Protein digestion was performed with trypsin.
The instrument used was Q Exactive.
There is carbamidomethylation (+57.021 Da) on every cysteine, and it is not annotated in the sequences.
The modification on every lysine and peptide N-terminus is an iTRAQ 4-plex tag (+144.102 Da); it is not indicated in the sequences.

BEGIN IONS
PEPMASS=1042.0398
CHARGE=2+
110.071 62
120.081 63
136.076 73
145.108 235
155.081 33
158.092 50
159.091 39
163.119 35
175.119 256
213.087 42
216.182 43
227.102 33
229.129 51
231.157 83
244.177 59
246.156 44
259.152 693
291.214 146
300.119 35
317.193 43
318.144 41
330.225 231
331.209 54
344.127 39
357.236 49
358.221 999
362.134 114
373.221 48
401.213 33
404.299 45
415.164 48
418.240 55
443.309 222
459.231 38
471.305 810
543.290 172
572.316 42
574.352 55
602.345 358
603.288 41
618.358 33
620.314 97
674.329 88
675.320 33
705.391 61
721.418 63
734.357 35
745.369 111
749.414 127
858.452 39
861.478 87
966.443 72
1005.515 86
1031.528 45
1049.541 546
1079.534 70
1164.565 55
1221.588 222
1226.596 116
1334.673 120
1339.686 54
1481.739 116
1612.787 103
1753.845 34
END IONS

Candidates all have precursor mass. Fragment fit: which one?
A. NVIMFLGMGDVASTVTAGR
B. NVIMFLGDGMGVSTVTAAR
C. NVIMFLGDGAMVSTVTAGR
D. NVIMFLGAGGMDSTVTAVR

Option: B; peptide: NVIMFLGDGMGVSTVTAAR. Matched b and y fragment ions: 12 for A, 18 for B, 12 for C and 11 for D.

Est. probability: 0.99
Ion assignments: 120.081 is imm(F) | 145.108 is tag ion | 158.092 is y1-NH3 | 175.119 is y1 | 229.129 is y2-NH3 | 231.157 is a1 | 246.156 is y2 | 259.152 is b1 | 317.193 is y3 | 330.225 is a2 | 358.221 is b2 | 401.213 is y4-NH3 | 418.240 is y4 | 443.309 is a3 | 471.305 is b3 | 574.352 is a4 | 602.345 is b4 | 618.358 is y6 | 705.391 is y7 | 721.418 is a5 | 749.414 is b5 | 861.478 is y9 | 1031.528 is y11-H2O | 1049.541 is y11 | 1164.565 is y12 | 1221.588 is y13 | 1334.673 is y14 | 1481.739 is y15 | 1612.787 is y16